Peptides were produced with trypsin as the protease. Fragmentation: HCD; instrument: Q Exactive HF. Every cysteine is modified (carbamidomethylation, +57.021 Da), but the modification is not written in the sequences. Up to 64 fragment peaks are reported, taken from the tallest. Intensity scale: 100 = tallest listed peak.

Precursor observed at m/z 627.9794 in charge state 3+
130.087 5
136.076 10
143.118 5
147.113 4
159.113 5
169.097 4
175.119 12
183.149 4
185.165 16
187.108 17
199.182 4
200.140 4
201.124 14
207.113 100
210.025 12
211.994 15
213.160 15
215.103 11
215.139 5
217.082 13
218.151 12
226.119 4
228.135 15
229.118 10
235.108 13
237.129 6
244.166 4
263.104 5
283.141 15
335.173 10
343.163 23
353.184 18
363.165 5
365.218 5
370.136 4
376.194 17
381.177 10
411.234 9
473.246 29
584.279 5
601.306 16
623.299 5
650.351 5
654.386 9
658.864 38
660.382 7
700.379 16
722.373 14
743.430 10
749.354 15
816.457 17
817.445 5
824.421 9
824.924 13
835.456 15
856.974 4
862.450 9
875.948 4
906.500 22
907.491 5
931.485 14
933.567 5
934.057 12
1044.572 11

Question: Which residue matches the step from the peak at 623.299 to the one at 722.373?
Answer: The residue matching the gap of 99.074 is valine (V), residue mass 99.068.

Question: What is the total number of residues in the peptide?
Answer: Its length is 17 residues.

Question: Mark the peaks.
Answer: 147.113 [y1] | 218.151 [y2] | 365.218 [y3] | 623.299 [y5] | 722.373 [y6] | 835.456 [y7] | 906.500 [y8] | 658.864 [y12(2+)] | 824.421 [y15(2+)] | 235.108 [b2] | 130.087 [y1-17] | 200.140 [y2-18] | 201.124 [y2-17] | 817.445 [y7-18] | 650.351 [y12-17(2+)] | 207.113 [a2] | 283.141 [PAN internal] | 411.234 [PANK internal] | 824.924 [y15(2+) iso1]

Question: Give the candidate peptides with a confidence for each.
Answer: SFDTDPANKAIVEEFAK
Match probability: 99%

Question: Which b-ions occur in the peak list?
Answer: b2.

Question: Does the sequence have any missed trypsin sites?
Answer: Number missed: 1, directly after K9.

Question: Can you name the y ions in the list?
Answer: y1, y2, y3, y5, y6, y7, y8, y12 and y15.

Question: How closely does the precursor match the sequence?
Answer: The theoretical m/z is 627.9791, which gives an error of +0.4 ppm.